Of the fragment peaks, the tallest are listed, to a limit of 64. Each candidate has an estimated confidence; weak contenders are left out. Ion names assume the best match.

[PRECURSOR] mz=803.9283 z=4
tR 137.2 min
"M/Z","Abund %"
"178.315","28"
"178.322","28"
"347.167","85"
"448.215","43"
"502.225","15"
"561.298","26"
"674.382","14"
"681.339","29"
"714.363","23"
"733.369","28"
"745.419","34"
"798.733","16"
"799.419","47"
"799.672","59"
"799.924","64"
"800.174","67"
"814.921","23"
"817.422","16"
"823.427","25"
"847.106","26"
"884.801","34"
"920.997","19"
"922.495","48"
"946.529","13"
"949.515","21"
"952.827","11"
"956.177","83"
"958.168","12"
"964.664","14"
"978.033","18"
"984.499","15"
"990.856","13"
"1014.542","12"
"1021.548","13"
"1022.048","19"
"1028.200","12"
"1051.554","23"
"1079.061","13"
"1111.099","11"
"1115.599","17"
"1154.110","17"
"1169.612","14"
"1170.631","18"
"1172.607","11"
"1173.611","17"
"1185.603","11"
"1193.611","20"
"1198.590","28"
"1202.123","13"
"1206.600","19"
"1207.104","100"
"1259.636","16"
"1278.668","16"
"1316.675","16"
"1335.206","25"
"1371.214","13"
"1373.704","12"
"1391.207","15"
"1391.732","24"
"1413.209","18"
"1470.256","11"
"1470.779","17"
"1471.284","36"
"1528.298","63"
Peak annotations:
347.167: y3 +GDR
448.215: y4 +T
561.298: y5 +L
674.382: y6 +L
745.419: y7 +A
1172.607: z11
1259.636: z12 +S
814.921: z16²⁺
920.997: z18²⁺ +VI
1051.554: z21²⁺ +GFG
1115.599: z22²⁺ +K
1371.214: z27²⁺
823.427: b24³⁺
847.106: b25³⁺ +A
884.801: b26³⁺ +L
922.495: b27³⁺ +L
956.177: b28³⁺ +T
984.499: c9
1169.612: c11 +KG
1316.675: c12 +F
1373.704: c13 +G
949.515: c18²⁺
978.033: c19²⁺ +G
1021.548: c20²⁺ +S
1079.061: c21²⁺ +D
1193.611: c23²⁺ +QT
1278.668: c25²⁺ +VA
1335.206: c26²⁺ +L
1470.779: c29²⁺ +LTG
1528.298: c30²⁺ +D
1022.048: y20-H2O²⁺
1173.611: z11+H
799.419: parent-H2O⁴⁺
799.672: parent-NH3⁴⁺
799.924: parent-NH3⁴⁺ 13C
800.174: parent-NH3⁴⁺ 13C2
1471.284: c29²⁺ 13C
Possible peptides:
  DLLNLPEGDKGFGVIKPSGSDQTVALLTGDR (99%)
PTMs: none
Monoisotopic mass: 3211.6725 Da
Intensity explained: 67%
Bond coverage: 19 of 30
Observed mass: 3211.684 Da
Order taken from the database: D1-N4, L5-D9, V14-I15, K16-S18, Q22-T23

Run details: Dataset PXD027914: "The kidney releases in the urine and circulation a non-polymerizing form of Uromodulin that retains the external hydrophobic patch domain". Sample details: organism: Homo sapiens; method: Orbitrap Fusion Lumos, trypsin digest, EThcD. Protease: trypsin. Fragmented by EThcD.